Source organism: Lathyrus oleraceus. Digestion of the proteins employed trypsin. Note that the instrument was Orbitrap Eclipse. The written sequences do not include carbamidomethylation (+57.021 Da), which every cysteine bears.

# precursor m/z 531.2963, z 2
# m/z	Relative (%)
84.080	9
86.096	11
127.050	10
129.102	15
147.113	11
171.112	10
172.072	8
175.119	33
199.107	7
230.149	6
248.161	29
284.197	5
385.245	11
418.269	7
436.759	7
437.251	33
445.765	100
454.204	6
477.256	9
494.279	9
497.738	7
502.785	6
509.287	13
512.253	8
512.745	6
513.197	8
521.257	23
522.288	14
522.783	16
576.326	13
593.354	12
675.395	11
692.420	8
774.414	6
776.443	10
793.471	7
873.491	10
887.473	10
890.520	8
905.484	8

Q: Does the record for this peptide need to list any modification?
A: No modifications to list.

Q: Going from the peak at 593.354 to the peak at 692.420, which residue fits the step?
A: The residue mass of valine (V) is 99.068, which matches the gap of 99.066.

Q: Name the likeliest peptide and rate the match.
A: GNPTVVYRR
P(correct): 99%

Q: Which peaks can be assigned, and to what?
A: 171.11 internal PT-CO, 172.07 b2, 175.12 y1, 199.11 internal PT, 436.76 y7-H2O^2, 437.25 y7-NH3^2, 445.77 y7^2, 477.26 y3-NH3, 494.28 y3, 502.79 y8^2, 522.29 parent-H2O^2, 522.78 parent-NH3^2, 576.33 y4-NH3, 593.35 y4, 675.40 y5-NH3, 692.42 y5, 776.44 y6-NH3, 793.47 y6, 873.49 y7-NH3, 887.47 b8, 890.52 y7

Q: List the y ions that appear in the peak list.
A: y1, y3, y4, y5, y6, y7 and y8.

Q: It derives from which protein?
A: Protein TOC75, chloroplastic (TOC75, Q43715, Pisum sativum), residues 762 to 770 (not unique: other genes encoding it, 1).

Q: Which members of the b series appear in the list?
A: b2 and b8.